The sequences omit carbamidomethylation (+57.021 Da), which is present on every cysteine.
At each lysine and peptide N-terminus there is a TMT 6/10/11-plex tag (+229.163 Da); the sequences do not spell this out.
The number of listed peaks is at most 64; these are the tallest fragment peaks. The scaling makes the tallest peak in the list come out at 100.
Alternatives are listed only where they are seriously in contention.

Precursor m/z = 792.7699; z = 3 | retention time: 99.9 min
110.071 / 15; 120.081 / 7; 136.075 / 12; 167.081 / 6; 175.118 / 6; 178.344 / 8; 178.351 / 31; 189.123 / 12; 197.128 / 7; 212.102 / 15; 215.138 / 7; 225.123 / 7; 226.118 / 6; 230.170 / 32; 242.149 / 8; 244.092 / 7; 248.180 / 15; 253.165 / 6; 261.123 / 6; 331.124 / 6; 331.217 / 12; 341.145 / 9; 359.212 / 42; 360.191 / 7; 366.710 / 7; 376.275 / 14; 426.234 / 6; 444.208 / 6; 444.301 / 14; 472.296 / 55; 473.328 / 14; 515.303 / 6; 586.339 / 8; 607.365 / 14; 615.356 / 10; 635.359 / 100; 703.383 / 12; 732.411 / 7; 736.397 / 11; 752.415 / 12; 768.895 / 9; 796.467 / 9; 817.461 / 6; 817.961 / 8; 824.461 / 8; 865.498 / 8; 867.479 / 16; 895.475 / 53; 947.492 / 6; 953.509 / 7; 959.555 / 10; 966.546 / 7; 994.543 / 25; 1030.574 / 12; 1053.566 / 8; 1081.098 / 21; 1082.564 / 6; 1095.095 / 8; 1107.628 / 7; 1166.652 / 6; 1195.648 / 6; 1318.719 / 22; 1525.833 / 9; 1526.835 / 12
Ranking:
- EIYPYVIQELRPTLNELG: 99%
Mods: only the fixed ones
Mass error: -2.6 ppm
Backbone bonds with an ion: 9 of 17
Cleavage: one end was not made by the enzyme
Peak labels: 635.359 (b3+) | 472.296 (b2+) | 895.475 (b5+) | 359.212 (b1+) | 230.170 (tag ion) | 994.543 (b6+) | 867.479 (a5+) | 444.301 (a2+) | 607.365 (a3+) | 189.123 (y2+) | 331.217 (a1+) | 136.075 (imm(Y)) | 242.149 (internal IQ) | 817.961 (b11++ isotope) | 215.138 (internal TL) | 966.546 (a6+) | 732.411 (b4+) | 1107.628 (b7+) | 197.128 (internal TL-H2O) | 244.092 (internal NE) | 360.191 (internal PYV) | 817.461 (b11++) | 426.234 (internal PTLN) | 261.123 (internal YP)

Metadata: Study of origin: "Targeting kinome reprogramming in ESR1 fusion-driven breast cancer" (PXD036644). Species listed for the study: Homo sapiens and Mus musculus. Sample conditions: material: patient-derived xenograft tumor; clinical group: ER-positive breast cancer; fraction: 05. Protein cleavage by trypsin. Which instrument and fragmentation? LTQ Orbitrap and HCD.